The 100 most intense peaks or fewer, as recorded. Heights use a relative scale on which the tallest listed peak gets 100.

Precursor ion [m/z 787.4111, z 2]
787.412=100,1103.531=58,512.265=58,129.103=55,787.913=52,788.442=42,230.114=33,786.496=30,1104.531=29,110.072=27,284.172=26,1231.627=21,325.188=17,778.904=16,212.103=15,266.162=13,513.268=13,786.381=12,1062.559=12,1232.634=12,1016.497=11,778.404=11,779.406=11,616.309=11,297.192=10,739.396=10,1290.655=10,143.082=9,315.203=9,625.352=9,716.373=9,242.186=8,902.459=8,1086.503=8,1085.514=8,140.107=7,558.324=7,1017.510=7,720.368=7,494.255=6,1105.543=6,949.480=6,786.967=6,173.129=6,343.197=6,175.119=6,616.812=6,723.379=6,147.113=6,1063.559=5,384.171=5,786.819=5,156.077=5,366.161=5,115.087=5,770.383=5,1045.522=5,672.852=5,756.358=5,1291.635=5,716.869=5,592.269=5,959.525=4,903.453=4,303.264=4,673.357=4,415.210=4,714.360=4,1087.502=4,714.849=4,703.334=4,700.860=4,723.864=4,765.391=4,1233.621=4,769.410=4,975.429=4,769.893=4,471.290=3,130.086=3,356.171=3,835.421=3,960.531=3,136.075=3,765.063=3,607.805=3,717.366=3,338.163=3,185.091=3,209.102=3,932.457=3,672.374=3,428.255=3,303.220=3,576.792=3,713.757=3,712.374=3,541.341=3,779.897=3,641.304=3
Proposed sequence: AASLKSNYNLPMHK
Confidence in the match: confident
Lower-ranked matches: none close
Elemental formula: C69H112N20O20S | Calculated monoisotopic mass: 1572.8082 Da | Share of listed intensity explained: 75% | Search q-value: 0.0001 | Order not shown by the fragments: none
Assignments:
147.113  y1 +K
284.172  y2 +H
415.210  y3 +M
512.265  y4 +P
625.352  y5 +L
739.396  y6 +N
902.459  y7 +Y
1016.497  y8 +N
1103.531  y9 +S
1231.627  y10 +K
616.309  y10++
672.852  y11++ +L
716.373  y12++ +S
143.082  b2 +AA
230.114  b3 +S
343.197  b4 +L
471.290  b5 +K
558.324  b6 +S
672.374  b7 +N
835.421  b8 +Y
949.480  b9 +N
1062.559  b10 +L
1290.655  b12 +PM
714.360  b13++ +H
129.103  y1-H2O
130.086  y1-NH3
266.162  y2-H2O
494.255  y4-H2O
1085.514  y9-H2O
1086.503  y9-NH3
607.805  y10-NH3++
212.103  b3-H2O
325.188  b4-H2O
932.457  b9-NH3
1045.522  b10-NH3
115.087  a2
315.203  a4
778.404  precursor-H2O++
778.904  precursor-NH3++
787.412  precursor++
242.186  LK internal
366.161  PMH internal
110.072  imm H
136.075  imm Y
513.268  y4 M+1
616.812  y10++ M+1
673.357  y11++ M+1
716.869  y12++ M+1
717.366  y12++ M+2
779.406  precursor-NH3++ M+1
787.913  precursor++ M+1
1063.559  b10 M+1
1087.502  y9-NH3 M+1
1104.531  y9 M+1
1105.543  y9 M+2
1232.634  y10 M+1

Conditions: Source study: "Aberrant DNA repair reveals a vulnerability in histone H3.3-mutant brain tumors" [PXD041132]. Sample organism: Homo sapiens. Sample details: strain: U2OS; material: cells (histone gel bands from total extract). Digestion: trypsin. Fragmentation: HCD; instrument: Q Exactive HF.